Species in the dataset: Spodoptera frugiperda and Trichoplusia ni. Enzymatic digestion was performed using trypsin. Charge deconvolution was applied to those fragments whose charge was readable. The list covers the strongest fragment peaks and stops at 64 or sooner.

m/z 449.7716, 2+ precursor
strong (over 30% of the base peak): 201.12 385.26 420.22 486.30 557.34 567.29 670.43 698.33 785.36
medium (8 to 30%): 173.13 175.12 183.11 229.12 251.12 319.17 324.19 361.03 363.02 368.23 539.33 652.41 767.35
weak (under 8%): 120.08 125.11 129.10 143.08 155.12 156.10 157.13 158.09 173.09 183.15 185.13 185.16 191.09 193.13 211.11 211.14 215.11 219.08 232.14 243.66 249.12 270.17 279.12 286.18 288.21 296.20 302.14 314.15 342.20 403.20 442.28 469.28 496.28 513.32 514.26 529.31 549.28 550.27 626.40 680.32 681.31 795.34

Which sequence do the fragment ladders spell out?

Neutral precursor mass: 897.529 Da, from m/z 449.7716 at charge 2+.

y series, read from the C-terminus, beginning at water plus a proton (19.018):
y1 175.12: +156.10 = R
y2 288.21: +113.09 = L/I
y3 385.26: +97.05 = P
y4 486.30: +101.04 = T
y5 557.34: +71.04 = A
y6 670.43: +113.09 = L/I
From: last y ion; to: whole peptide (MH+); difference: 228.11 = a gap (could be D + L/I, or E + V, or M + P, in either order)

Reading the b ions from the N-terminus, with a proton (1.007) as the start:
b2 229.12: +228.11 = a gap (could be D + L/I, or E + V, or M + P, in either order)
b3 342.20: +113.08 = L/I

From these steps alone: [228.11]LATPLR. Any L could be I.

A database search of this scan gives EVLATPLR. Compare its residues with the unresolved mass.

228.11 = EV (calculated 228.111)
Calculated mass 897.528 Da; observed 897.529 Da.

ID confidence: 99%
Peaks accounted for:
mz,ion
175.12,y1
288.21,y2
385.26,y3
486.30,y4
243.66,y4++
557.34,y5
670.43,y6
229.12,b2
342.20,b3
158.09,y1-NH3
368.23,y3-NH3
539.33,y5-H2O
270.17,y5-H2O++
652.41,y6-H2O
211.11,b2-H2O
324.19,b3-H2O
496.28,b5-H2O
201.12,a2
157.13,int LA-CO
173.09,int AT
183.15,int PL-CO
185.13,int LA
211.14,int PL
286.18,int LAT